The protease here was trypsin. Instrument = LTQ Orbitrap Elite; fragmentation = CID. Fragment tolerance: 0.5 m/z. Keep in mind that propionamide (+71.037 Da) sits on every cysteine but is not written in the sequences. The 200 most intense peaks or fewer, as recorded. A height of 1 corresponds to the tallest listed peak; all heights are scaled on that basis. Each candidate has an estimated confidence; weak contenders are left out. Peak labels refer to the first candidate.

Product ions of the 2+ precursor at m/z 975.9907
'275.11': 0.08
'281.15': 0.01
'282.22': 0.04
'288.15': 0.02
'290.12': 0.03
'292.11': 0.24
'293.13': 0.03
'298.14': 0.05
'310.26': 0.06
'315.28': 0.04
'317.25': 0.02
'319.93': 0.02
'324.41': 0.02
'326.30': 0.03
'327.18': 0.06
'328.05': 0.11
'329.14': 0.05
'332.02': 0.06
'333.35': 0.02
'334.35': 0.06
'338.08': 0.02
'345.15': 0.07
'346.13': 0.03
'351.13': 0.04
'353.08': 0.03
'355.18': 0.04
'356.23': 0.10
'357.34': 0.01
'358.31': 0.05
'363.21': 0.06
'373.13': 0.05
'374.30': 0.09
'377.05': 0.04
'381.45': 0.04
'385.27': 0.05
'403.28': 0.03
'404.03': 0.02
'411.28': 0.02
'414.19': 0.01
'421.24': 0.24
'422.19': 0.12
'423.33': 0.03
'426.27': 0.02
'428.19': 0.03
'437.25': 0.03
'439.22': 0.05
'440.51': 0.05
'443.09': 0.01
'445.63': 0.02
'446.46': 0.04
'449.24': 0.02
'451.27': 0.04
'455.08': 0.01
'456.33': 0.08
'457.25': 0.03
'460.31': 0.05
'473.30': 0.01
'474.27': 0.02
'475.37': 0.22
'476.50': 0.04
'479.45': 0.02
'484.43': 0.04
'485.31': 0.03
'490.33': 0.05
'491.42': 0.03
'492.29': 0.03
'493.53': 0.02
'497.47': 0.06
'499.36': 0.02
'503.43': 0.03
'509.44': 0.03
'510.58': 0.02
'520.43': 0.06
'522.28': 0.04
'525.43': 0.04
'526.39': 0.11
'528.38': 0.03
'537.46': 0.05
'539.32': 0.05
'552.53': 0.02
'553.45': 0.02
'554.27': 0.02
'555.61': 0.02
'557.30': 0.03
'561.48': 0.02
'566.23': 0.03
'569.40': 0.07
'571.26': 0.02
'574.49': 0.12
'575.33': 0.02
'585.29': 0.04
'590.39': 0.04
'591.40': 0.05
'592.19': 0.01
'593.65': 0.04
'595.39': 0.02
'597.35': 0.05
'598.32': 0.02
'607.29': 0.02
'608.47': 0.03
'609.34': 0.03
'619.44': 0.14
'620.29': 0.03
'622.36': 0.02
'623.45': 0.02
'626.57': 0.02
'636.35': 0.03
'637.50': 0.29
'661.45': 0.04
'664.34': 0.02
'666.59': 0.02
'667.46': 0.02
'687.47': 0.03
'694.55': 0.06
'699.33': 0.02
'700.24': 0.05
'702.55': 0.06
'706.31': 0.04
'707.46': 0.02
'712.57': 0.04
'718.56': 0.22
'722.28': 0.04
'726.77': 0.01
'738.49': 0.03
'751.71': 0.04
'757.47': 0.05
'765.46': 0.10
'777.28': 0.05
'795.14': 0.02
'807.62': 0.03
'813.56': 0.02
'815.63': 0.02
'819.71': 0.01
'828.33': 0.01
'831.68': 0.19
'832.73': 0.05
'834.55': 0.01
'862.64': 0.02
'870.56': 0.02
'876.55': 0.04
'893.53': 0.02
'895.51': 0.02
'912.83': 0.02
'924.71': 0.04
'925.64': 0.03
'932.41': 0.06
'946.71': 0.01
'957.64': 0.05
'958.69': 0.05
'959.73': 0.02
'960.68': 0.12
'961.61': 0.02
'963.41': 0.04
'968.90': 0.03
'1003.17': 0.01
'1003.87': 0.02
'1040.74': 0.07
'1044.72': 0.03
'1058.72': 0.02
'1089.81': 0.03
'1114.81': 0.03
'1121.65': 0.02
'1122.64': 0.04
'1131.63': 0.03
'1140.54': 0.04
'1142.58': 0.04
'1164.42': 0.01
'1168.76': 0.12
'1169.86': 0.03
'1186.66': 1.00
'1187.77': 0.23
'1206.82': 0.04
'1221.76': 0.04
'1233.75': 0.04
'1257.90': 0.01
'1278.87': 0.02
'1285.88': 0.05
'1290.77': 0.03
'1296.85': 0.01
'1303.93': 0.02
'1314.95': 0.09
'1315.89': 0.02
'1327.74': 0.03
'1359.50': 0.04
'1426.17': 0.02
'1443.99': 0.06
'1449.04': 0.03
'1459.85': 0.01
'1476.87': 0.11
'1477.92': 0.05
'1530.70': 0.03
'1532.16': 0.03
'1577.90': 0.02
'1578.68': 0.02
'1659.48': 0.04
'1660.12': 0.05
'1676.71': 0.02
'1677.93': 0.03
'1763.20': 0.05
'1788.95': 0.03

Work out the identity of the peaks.
374.30 y3
475.37 y4
574.49 y5
661.45 y6
718.56 y7
831.68 y8
960.68 y9
1089.81 y10
1186.66 y11
1314.95 y12
1443.99 y13
292.11 b2
421.24 b3
637.50 b5
765.46 b6
1233.75 b10
1290.77 b11
1476.87 b13
1577.90 b14
356.23 y3-H2O
813.56 y8-H2O
1168.76 y11-H2O
403.28 b3-H2O
490.33 b4-H2O
619.44 b5-H2O
275.11 y2 or b2-NH3
476.50 y4 iso1
575.33 y5 iso1
832.73 y8 iso1
961.61 y9 iso1
1187.77 y11 iso1
1315.89 y12 iso1
1477.92 b13 iso1

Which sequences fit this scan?
YQESEKPEELGSVTVQK (confidence 0.99)

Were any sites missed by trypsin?
There are none.

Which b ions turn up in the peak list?
b2, b3, b5, b6, b10, b11, b13 and b14.